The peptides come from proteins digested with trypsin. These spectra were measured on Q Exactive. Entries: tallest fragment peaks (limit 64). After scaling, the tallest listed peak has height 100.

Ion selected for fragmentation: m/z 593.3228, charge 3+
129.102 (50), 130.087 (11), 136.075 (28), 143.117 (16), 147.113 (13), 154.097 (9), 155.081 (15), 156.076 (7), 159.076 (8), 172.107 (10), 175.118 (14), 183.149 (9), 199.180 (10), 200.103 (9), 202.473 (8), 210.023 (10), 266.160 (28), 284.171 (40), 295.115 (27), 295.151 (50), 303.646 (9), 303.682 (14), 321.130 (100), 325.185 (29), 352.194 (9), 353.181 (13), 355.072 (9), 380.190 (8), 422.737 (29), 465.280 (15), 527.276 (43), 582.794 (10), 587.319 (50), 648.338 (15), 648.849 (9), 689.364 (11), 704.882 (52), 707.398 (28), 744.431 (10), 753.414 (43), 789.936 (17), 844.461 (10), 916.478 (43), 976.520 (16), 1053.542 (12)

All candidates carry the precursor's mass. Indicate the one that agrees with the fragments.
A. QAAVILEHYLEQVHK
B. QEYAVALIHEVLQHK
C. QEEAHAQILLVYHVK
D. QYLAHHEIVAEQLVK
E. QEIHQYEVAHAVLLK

A: QAAVILEHYLEQVHK. Compare the matched b and y ions: 10 for A, 3 for B, 1 for C, 1 for D and 1 for E.

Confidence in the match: secure
Peaks accounted for:
129.102 y1-18
130.087 y1-17
136.075 Y immonium
147.113 y1
172.107 a2
200.103 b2
266.160 y2-18
284.171 y2
352.194 b4-18
353.181 b4-17
380.190 internal LEH
422.737 b8-18(2+)
465.280 b5-18
527.276 y8(2+)
582.794 y9-18(2+)
587.319 p-18(3+)
648.338 y10(2+)
689.364 b12-18(2+)
704.882 y11(2+)
707.398 b7-18
753.414 y6
789.936 y13(2+)
844.461 b8-18
916.478 y7
1053.542 y8